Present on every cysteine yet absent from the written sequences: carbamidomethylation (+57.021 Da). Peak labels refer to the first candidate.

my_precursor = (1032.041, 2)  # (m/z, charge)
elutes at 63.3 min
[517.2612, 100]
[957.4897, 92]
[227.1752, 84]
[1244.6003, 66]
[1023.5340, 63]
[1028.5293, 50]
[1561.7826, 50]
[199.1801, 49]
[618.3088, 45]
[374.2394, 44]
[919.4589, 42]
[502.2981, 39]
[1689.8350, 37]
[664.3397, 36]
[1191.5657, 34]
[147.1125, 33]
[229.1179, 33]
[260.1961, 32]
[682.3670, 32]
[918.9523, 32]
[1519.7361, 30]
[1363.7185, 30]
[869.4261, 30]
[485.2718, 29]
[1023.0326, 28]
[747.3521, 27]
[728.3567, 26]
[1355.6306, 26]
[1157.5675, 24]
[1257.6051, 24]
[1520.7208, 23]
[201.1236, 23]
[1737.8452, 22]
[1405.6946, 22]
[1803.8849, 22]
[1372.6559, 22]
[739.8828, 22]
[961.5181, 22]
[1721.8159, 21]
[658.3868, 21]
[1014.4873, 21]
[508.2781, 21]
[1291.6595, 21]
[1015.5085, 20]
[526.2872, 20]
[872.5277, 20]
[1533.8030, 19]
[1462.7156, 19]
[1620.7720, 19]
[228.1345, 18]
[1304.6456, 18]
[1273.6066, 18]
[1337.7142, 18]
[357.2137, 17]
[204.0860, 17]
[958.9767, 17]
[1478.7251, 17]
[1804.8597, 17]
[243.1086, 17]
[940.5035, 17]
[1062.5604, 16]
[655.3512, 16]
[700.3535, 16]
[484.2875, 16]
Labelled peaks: 147.1125 -> y1, 199.1801 -> a2, 227.1752 -> b2, 228.1345 -> VQ internal, 243.1086 -> QN internal, 260.1961 -> y2, 357.2137 -> y3-NH3, 374.2394 -> y3, 484.2875 -> y4-H2O, 485.2718 -> y4-NH3, 502.2981 -> y4, 658.3868 -> y6, 682.3670 -> y12 2+, 700.3535 -> b7, 739.8828 -> y13 2+, 869.4261 -> y16 2+, 872.5277 -> y8, 918.9523 -> y17 2+, 919.4589 -> y17 2+ iso1, 1023.0326 -> precursor-H2O 2+, 1023.5340 -> precursor-NH3 2+, 1191.5657 -> b11, 1304.6456 -> b12, 1363.7185 -> y12, 1405.6946 -> b13, 1462.7156 -> b14, 1561.7826 -> b15, 1689.8350 -> b16, 1737.8452 -> y16, 1803.8849 -> b17
Candidate: LLVGSDDYGRDLTGVQNLK, firm
Mods: none; Molecular formula: C89H147N25O31; Calculated mass: 2062.0695 Da; Explained intensity: 49%; Bond coverage: 12 of 18; Order not shown by the fragments: G4-D6, Y8-D11
Likely also present: EVITTFQSEAPIETPESGK [z=2] - 229.1179 -> b2, 517.2612 -> y5, 618.3088 -> y6, 747.3521 -> y7, 957.4897 -> y9, 1028.5293 -> y10, 1157.5675 -> y11, 1244.6003 -> y12, 1372.6559 -> y13, 1620.7720 -> y15, 1721.8159 -> y16

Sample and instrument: This sample is of Nasonia vitripennis origin. Digest: trypsin. Spectra from Q Exactive HF.